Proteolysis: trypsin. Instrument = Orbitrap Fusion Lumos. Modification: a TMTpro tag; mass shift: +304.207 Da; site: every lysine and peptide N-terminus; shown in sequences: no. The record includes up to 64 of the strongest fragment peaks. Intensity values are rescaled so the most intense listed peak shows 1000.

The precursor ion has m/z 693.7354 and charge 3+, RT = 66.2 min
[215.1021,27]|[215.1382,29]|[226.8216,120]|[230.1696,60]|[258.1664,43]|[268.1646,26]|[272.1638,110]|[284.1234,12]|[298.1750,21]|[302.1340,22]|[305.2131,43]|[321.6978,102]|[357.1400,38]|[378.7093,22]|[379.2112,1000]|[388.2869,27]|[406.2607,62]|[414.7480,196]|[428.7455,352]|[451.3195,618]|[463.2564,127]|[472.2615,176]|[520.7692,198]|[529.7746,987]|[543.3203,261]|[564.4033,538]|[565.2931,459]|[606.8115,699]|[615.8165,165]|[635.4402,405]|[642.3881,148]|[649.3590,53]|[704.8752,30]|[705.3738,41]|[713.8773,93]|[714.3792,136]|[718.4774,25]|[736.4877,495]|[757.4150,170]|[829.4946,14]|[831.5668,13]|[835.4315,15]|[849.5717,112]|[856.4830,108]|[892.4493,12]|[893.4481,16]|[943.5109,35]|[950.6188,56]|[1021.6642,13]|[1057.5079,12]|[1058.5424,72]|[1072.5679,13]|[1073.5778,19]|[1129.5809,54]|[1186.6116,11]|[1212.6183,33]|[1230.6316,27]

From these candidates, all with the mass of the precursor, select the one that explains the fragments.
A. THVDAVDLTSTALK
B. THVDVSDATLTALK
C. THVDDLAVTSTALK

The answer is THVDVSDATLTALK, option B. b and y ions matched in the spectrum: 11 for A, 24 for B and 11 for C.

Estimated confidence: confident
Peak assignments: 215.10 -> int(VD), 215.14 -> int(TL), 272.16 -> b2^2, 284.12 -> int(DVS-H2O), 302.13 -> int(DVS), 305.21 -> cleaved tag, 321.70 -> b3^2, 379.21 -> b4^2, 406.26 -> b1, 428.75 -> b5^2, 451.32 -> y1, 463.26 -> b6-H2O^2, 472.26 -> b6^2, 520.77 -> b7-H2O^2, 529.77 -> b7^2, 543.32 -> b2, 564.40 -> y2, 565.29 -> b8^2, 606.81 -> b9-H2O^2, 615.82 -> b9^2, 635.44 -> y3, 642.39 -> b3, 713.88 -> b11-H2O^2, 714.38 -> b11-H2O^2 iso1, 718.48 -> y4-H2O, 736.49 -> y4, 757.42 -> b4, 831.57 -> y5-H2O, 849.57 -> y5, 856.48 -> b5, 943.51 -> b6, 950.62 -> y6, 1021.66 -> y7, 1058.54 -> b7, 1129.58 -> b8, 1212.62 -> b9-H2O, 1230.63 -> b9